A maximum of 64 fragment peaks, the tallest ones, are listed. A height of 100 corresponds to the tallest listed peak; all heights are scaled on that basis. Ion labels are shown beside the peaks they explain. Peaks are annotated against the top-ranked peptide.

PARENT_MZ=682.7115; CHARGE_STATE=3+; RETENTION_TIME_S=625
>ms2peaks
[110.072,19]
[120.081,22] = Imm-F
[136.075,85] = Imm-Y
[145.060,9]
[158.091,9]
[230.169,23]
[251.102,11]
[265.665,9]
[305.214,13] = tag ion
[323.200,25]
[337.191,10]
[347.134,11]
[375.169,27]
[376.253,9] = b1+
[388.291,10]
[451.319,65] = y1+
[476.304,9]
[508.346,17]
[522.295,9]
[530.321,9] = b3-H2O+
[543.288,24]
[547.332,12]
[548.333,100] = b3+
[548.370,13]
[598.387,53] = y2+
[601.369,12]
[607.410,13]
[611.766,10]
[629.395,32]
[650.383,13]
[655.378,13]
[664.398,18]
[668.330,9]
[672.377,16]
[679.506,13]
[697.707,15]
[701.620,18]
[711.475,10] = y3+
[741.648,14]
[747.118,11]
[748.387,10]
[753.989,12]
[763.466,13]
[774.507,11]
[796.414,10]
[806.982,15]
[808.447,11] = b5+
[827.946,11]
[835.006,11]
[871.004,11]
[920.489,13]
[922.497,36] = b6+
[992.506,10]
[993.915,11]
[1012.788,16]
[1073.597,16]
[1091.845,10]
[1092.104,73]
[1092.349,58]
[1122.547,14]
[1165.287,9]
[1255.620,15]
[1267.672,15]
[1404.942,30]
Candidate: [+304.2071]-ATAPYNYSYIFK[+304.2071]
Match probability: 0.99
Next best: none
Mods: a TMTpro tag on the N-terminus and a TMTpro tag on K12
Error: +0.4 ppm
Explained intensity: 33%
Backbone bonds with an ion: 7 of 11
Species: Homo sapiens
Order taken from the database: T2-A3, P4-Y5, Y7-Y9

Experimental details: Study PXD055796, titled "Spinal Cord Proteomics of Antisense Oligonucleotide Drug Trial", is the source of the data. The sample was taken from Homo sapiens. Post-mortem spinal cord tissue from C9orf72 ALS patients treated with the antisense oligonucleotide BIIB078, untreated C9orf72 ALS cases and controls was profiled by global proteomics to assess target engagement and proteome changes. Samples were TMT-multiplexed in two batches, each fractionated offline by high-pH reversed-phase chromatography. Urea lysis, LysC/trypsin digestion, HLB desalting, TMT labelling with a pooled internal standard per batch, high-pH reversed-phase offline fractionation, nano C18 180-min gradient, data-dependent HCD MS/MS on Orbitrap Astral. The sample: run type: fraction series; material: spinal cord tissue; extract: high-pH reversed-phase peptide fraction; fraction: 24. The peptides result from digestion with trypsin. Which instrument and fragmentation? Orbitrap Astral and HCD.